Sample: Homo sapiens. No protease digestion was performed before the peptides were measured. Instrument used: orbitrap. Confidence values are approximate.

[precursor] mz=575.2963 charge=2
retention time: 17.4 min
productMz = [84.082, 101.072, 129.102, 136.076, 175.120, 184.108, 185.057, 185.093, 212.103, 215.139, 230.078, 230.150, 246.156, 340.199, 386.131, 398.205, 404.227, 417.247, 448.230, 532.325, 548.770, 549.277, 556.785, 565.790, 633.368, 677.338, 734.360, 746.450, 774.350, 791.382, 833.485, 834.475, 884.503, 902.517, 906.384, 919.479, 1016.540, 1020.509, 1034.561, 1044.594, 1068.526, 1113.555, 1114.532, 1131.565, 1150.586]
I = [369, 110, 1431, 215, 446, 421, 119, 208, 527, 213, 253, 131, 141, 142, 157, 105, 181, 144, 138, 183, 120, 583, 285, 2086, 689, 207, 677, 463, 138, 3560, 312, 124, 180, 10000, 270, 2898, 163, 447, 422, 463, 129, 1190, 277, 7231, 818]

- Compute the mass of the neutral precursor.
  1148.578 Da, the result of (m/z minus 1.00728) times 2.

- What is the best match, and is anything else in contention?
  - DNSSLTKTQR [99%]

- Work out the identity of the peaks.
  imm(K-NH3): 84.082
imm(Q): 101.072
y1: 175.120
b2: 230.078
b4-H2O: 386.131
y3: 404.227
y7²⁺: 417.247
y4: 532.325
y5: 633.368
y6: 746.450
y7: 833.485
y9: 1034.561